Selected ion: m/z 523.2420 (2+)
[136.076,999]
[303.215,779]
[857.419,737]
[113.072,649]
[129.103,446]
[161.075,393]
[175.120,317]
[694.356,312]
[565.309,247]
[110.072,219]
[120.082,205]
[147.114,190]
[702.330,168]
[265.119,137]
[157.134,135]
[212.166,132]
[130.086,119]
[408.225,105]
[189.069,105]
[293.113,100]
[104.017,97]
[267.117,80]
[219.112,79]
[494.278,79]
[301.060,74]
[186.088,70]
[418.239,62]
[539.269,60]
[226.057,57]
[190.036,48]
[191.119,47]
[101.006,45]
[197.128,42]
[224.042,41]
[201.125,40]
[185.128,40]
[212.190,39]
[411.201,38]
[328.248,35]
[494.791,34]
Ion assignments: 175.120 (y1 +R), 303.215 (y2 +K), 418.239 (y3 +D), 565.309 (y4 +F), 694.356 (y5 +E), 857.419 (y6 +Y), 189.069 (b2 +GM), 161.075 (a2), 265.119 (YE-CO internal), 293.113 (YE internal), 120.082 (imm. F), 136.076 (imm. Y)
Candidate sequences:
#1 GMYEFDKR [high, 99%]
Elemental formula: C46H68N12O14S; Monoisotopic mass: 1044.4699 Da; Explained intensity: 58%; Backbone bonds with an ion: 6 of 7; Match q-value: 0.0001; Order not fixed by the main ion series: G1-M2

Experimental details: Taxonomy: Bacillus subtilis subsp. subtilis str. 168. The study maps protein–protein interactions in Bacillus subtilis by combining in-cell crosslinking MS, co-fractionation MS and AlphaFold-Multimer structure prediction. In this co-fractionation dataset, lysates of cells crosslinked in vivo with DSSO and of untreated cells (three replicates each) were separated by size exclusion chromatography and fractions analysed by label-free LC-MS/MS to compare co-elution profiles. Experimental condition: strain: 168. The digest was prepared with trypsin. Data acquired on Q Exactive.